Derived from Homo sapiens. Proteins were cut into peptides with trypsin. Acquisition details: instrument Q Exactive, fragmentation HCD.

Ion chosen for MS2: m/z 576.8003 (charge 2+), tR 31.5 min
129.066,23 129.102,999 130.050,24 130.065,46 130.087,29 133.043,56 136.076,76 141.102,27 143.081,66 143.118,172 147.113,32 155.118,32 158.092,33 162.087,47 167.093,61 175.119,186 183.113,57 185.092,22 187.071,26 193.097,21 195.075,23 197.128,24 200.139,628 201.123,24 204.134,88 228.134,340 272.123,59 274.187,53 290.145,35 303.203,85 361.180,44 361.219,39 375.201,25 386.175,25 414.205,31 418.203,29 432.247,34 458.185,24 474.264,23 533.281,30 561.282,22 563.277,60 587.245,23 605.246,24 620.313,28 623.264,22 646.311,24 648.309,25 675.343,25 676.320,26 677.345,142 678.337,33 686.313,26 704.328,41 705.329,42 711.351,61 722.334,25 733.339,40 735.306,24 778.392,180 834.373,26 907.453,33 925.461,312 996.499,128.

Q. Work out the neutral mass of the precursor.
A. Result 1151.586 Da; calc: (m/z − 1.00728) × 2.

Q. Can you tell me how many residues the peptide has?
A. 11 residues long.

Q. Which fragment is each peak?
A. y1 (147.113), y2 (204.134), y3 (303.203), y4 (432.247), y7 (677.345), y8 (778.392), y9 (925.461), y10 (996.499), b2 (228.134), b3 (375.201), y1-NH3 (130.087), y9-H2O (907.453), a1 (129.102), a2 (200.139)

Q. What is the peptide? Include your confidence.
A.
* [+57.0215]-VAFTGSTEVGK - 85%

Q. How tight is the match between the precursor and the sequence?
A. The m/z calculates to 576.7984, so the error is +3.3 ppm.

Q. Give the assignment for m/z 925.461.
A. m/z 925.461 is y9: the last 9 residues (FTGSTEVGK), charge 1+.

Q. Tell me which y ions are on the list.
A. y1, y2, y3, y4, y7, y8, y9 and y10.

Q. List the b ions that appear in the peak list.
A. b2 and b3.